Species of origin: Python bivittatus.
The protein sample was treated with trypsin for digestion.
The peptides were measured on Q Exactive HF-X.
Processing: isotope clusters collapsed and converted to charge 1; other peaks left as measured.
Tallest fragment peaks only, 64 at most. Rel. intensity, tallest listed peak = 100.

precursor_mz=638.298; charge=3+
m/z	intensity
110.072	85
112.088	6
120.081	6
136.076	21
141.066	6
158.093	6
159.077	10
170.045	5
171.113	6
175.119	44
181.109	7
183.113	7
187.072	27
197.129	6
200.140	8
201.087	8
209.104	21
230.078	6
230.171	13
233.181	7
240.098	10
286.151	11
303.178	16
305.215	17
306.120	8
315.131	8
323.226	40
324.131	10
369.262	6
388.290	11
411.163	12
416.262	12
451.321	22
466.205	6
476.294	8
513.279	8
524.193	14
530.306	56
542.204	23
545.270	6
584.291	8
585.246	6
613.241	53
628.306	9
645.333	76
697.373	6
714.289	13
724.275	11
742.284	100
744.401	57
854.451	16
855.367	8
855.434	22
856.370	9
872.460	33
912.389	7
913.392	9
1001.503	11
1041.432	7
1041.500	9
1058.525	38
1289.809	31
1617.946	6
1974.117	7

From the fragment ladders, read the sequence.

For precursor m/z 638.298 and charge 3+: neutral mass 1911.872 Da.

y-ion series, C-terminus onward, starting at 19.018 (water plus a proton):
y1 175.119: +156.101 = R
y2 303.178: +128.059 = Q
y3 416.262: +113.084 = L/I
y4 530.306: +114.044 = N
y5 645.333: +115.027 = D
y6 744.401: +99.068 = V
y7 872.460: +128.059 = Q
y8 1001.503: +129.043 = E
y9 1058.525: +57.022 = G
Gap between the last y ion and the whole peptide (MH+): 854.35 = an unread stretch

The b ladder begins at 1.007 (a proton) and is read from the N-terminus:
b2 209.104: +208.097 = possibly A + H
b3 324.131: +115.027 = D
b4 411.163: +87.032 = S
b5 542.204: +131.041 = M
b6 613.241: +71.037 = A
b7 742.284: +129.043 = E
b8 855.367: +113.083 = L/I
b9 912.389: +57.022 = G
b10 1041.432: +129.043 = E

These steps get as far as <gap 208.097>DSMAELGEQVDNLQR, leaving the gaps open. L = Leu or Ile.

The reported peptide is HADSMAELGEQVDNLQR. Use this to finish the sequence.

HA accounts for the 208.097 gap (calc. 208.096).
The whole peptide comes to 1911.874 Da, against 1911.872 measured.

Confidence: high
What each peak is: 110.072 immonium H, 112.088 immonium R-NH3, 158.093 y1-NH3, 159.077 AD-CO internal, 171.113 LG internal, 175.119 y1, 181.109 a2, 187.072 AD internal, 201.087 AE internal, 209.104 b2, 230.078 DN internal, 286.151 y2-NH3, 303.178 y2, 306.120 b3-H2O, 315.131 GEQ internal, 324.131 b3, 411.163 b4, 416.262 y3, 513.279 y4-NH3, 524.193 b5-H2O, 530.306 y4, 542.204 b5, 585.246 b11(2+), 613.241 b6, 628.306 y5-NH3, 645.333 y5, 714.289 a7, 724.275 b7-H2O, 742.284 b7, 744.401 y6, 854.451 y7-H2O, 855.367 b8, 855.434 y7-NH3, 872.460 y7, 912.389 b9, 1001.503 y8, 1041.432 b10, 1041.500 y9-NH3, 1058.525 y9